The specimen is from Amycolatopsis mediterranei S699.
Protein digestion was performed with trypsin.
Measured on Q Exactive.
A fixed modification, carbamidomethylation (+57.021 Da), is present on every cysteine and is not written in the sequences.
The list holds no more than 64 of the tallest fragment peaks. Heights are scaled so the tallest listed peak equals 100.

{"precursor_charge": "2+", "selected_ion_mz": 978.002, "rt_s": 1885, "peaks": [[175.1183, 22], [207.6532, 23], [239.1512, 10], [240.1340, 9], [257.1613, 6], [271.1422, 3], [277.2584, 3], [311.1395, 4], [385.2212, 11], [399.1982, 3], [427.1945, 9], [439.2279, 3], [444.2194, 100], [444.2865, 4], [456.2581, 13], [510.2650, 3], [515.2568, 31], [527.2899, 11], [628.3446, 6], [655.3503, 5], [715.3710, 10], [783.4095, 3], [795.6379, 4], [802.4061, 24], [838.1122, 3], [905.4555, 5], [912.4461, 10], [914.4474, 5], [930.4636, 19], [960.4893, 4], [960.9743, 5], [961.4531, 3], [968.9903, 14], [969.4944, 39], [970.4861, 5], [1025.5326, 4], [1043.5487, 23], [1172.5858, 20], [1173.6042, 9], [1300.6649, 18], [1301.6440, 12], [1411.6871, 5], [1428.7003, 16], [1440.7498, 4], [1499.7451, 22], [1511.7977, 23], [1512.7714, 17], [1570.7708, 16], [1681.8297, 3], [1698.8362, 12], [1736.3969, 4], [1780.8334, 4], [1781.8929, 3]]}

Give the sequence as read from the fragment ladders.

A precursor at m/z 978.002 with charge 2+ means a neutral mass of 1953.989 Da.

Start at 19.018 (water plus a proton) and follow the y series from the C-terminus:
y1 175.1183: +156.1005 = R
y? 444.2194: +269.1011 = a stretch of undetermined residues
y? 515.2568: +71.0374 = A
y? 628.3446: +113.0878 = L/I
y? 715.3710: +87.0264 = S
y? 802.4061: +87.0351 = S
y? 930.4636: +128.0575 = Q
y? 1043.5487: +113.0851 = L/I
y? 1172.5858: +129.0371 = E
y? 1428.7003: +256.1145 = possibly Q + Q
y? 1499.7451: +71.0448 = A
y? 1570.7708: +71.0257 = A
y? 1698.8362: +128.0654 = Q
From the final y ion to the whole peptide (MH+): 256.16 = a gap consistent with K + Q

b series (read from the N-terminus; start 1.007, a proton):
b2 257.1613: +256.1540 = a gap consistent with K + Q
b3 385.2212: +128.0599 = Q
b4 456.2581: +71.0369 = A
b5 527.2899: +71.0318 = A
b6 655.3503: +128.0604 = Q
b7 783.4095: +128.0592 = Q
b8 912.4461: +129.0366 = E
b9 1025.5326: +113.0865 = L/I
b? 1440.7498: +415.2172 = a stretch of undetermined residues
b? 1511.7977: +71.0479 = A

Partial sequence: <gap 256.1540>QAAQQELQSSLA<gap 269.1011>R. L stands for leucine or isoleucine, which have the same mass.

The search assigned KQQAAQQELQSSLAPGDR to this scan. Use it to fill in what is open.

The gap of 256.1540 is KQ, calculated 256.154.
The gap of 269.1011 is PGD, calculated 269.101.
The peptide's calculated mass is 1953.987 Da.

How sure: firm, 99%
What each peak is: 175.1183 -> y_1, 239.1512 -> b_2-H2O, 240.1340 -> b_2-NH3, 257.1613 -> b_2, 271.1422 -> QAA internal, 385.2212 -> b_3, 399.1982 -> QQAA internal, 427.1945 -> y_4-NH3, 439.2279 -> b_4-NH3, 444.2194 -> y_4, 456.2581 -> b_4, 510.2650 -> b_5-NH3, 515.2568 -> y_5, 527.2899 -> b_5, 628.3446 -> y_6, 655.3503 -> b_6, 715.3710 -> y_7, 783.4095 -> b_7, 802.4061 -> y_8, 905.4555 -> y_17-NH3++, 912.4461 -> b_8, 930.4636 -> y_9, 968.9903 -> parent-H2O++, 969.4944 -> parent-NH3++, 1025.5326 -> b_9, 1043.5487 -> y_10, 1172.5858 -> y_11, 1300.6649 -> y_12, 1411.6871 -> y_13-NH3, 1428.7003 -> y_13, 1440.7498 -> b_13, 1499.7451 -> y_14, 1511.7977 -> b_14, 1570.7708 -> y_15, 1681.8297 -> y_16-NH3, 1698.8362 -> y_16